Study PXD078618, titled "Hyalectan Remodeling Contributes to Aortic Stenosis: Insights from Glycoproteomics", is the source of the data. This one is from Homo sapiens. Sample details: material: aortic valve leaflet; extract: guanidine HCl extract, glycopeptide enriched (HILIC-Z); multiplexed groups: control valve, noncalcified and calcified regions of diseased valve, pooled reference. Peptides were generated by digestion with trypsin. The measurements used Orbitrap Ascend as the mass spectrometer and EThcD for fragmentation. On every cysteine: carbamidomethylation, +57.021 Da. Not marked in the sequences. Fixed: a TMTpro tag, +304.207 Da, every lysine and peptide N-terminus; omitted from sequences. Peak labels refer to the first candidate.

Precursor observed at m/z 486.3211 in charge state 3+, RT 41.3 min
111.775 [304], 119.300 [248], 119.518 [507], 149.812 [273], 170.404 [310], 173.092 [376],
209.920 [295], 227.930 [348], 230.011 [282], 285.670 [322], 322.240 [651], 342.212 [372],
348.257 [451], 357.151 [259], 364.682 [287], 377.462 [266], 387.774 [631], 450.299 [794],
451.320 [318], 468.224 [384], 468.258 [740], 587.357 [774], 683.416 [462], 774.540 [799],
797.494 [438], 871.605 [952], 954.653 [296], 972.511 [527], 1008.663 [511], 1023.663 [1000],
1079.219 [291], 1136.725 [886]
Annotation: [(451.320, "y1"), (774.540, "y4"), (387.774, "y4²⁺"), (871.605, "z5"), (1008.663, "z6"), (285.670, "b2²⁺"), (683.416, "b3"), (342.212, "b3²⁺"), (450.299, "c1"), (587.357, "c2"), (797.494, "c4"), (1023.663, "c6")]
Plausible peptides:
1. QHLPLIK | 98%
Modified residues: only the fixed ones
Chemical formula: C56[13C]14H119N13[15N]4O15
Precursor mass error: -0.5 ppm
Bond coverage: 5 of 6
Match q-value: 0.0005
Protein: Fibrinogen alpha chain (FGA, P02671)
Protein positions: 219-225
Measured neutral mass: 1455.941 Da
Order not shown by the fragments: none